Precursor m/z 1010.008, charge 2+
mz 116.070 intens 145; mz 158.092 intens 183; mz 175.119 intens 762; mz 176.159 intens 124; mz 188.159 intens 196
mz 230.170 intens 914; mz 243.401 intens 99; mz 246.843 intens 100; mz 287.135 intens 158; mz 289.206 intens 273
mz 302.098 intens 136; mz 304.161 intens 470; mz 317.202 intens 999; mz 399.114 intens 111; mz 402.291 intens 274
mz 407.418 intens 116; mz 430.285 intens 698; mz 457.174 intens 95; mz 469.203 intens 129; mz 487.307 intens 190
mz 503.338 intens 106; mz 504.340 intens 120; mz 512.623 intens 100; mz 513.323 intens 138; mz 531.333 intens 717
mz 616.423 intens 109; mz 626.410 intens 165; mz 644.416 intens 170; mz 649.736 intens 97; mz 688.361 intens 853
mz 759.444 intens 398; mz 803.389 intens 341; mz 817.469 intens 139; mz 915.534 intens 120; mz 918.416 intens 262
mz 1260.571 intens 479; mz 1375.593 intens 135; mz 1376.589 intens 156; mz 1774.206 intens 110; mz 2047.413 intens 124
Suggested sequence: (tmt)-SLTIN(deam)GVADDDALAEER
Confidence: confident
Could also be: none found
Calculated monoisotopic mass: 2018.0007 Da
Matched intensity: 82%
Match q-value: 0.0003
Order taken from the database: G6-V7, A8-D9, A12-E15
Matched peaks:
| m/z | ion |
|---|---|
| 175.119 | y1 |
| 304.161 | y2 |
| 688.361 | y6 |
| 803.389 | y7 |
| 918.416 | y8 |
| 1260.571 | y12 |
| 1375.593 | y13 |
| 317.202 | b1 |
| 430.285 | b2 |
| 531.333 | b3 |
| 644.416 | b4 |
| 759.444 | b5 |
| 915.534 | b7 |
| 158.092 | y1-17 |
| 287.135 | y2-17 |
| 513.323 | b3-18 |
| 626.410 | b4-18 |
| 289.206 | a1 |
| 402.291 | a2 |
| 503.338 | a3 |
| 616.423 | a4 |
| 302.098 | int(ADD) |
| 230.170 | intact tag |
| 1376.589 | y13 isotope |

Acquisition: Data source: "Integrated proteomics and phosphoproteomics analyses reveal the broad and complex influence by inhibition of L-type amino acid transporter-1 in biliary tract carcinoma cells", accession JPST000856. The sample under study is from Homo sapiens. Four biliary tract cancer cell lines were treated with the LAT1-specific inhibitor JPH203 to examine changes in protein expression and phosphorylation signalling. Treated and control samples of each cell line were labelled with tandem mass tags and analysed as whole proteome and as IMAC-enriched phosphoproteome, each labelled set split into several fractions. Recorded for this sample: strain: KKU-213; material: biliary tract cancer cells; extract: whole proteome. The digesting enzyme was trypsin. Instrument of acquisition: Q Exactive.